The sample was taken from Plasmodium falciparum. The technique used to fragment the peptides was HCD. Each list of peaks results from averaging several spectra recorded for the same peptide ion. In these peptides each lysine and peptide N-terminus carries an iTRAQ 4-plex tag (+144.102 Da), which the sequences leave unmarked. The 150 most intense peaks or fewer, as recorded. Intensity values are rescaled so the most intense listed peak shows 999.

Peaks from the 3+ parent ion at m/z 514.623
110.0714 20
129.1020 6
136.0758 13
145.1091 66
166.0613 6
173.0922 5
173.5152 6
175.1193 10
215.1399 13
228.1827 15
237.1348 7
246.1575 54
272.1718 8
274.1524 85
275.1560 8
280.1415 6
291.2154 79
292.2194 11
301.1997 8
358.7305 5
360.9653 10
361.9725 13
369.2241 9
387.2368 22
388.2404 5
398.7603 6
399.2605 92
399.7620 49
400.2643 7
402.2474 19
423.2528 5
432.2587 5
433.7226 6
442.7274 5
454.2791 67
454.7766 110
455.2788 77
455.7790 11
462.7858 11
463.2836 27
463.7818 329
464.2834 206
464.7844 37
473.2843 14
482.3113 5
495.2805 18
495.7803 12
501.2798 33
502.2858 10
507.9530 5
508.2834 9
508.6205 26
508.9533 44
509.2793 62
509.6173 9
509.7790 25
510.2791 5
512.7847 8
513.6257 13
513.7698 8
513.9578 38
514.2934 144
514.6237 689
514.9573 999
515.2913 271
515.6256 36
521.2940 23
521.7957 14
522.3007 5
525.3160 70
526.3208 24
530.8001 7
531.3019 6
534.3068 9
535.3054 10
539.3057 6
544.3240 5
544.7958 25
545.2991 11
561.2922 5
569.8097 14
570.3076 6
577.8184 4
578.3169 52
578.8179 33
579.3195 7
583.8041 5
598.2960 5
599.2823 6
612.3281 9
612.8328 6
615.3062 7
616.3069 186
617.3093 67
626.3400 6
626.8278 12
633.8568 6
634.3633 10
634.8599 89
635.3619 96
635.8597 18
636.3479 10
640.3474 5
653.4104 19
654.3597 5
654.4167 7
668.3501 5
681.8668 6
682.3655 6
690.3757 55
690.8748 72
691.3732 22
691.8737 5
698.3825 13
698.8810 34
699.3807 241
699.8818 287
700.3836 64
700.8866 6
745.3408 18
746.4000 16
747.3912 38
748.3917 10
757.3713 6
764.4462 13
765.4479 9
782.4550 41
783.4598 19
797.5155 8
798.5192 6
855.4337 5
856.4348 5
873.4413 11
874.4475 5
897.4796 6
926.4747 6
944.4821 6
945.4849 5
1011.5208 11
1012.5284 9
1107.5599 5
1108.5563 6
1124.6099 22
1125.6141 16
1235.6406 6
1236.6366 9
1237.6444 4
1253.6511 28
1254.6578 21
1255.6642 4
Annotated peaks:
136.08 Y immonium
145.11 cleaved tag
246.16 a1
274.15 b1
275.16 b1 isotope
291.22 y1
292.22 y1 isotope
369.22 b2-H2O
387.24 b2
388.24 b2 isotope
399.26 y4++
399.76 y4++ isotope
400.26 y4++ 2nd isotope
402.25 internal-EK
454.28 y2
454.78 y5-H2O++
455.28 y5-H2O++ isotope
455.78 y5-H2O++ 2nd isotope
463.78 y5++
464.28 y5++ isotope
464.78 y5++ 2nd isotope
473.28 a3
501.28 b3
502.29 b3 isotope
508.62 precursor-H2O+++
508.95 precursor-NH3+++
509.28 b6++
509.78 b6++ isotope
510.28 b6++ 2nd isotope
512.78 y6-NH3++
514.62 precursor+++
514.96 precursor+++ isotope
515.29 precursor+++ 2nd isotope
515.63 precursor+++ 3rd isotope
521.29 y6++
521.80 y6++ isotope
522.30 y6++ 2nd isotope
525.32 y3
526.32 y3 isotope
544.80 b7++
545.30 b7++ isotope
569.81 y7-NH3++
570.31 y7-NH3++ isotope
578.32 y7++
578.82 y7++ isotope
579.32 y7++ 2nd isotope
598.30 b4-H2O
599.28 b4-NH3
616.31 b4
617.31 b4 isotope
634.86 y8++
635.36 y8++ isotope
635.86 y8++ 2nd isotope
636.35 internal-EKAY
797.52 y4
798.52 y4 isotope
Peptide: ELNDEKAYK
Assignment confidence: 99%
Calculated monoisotopic mass: 1540.8462 Da | Bonds covered: 8 of 8 | Species: Plasmodium falciparum | Residues whose order the peaks leave open: none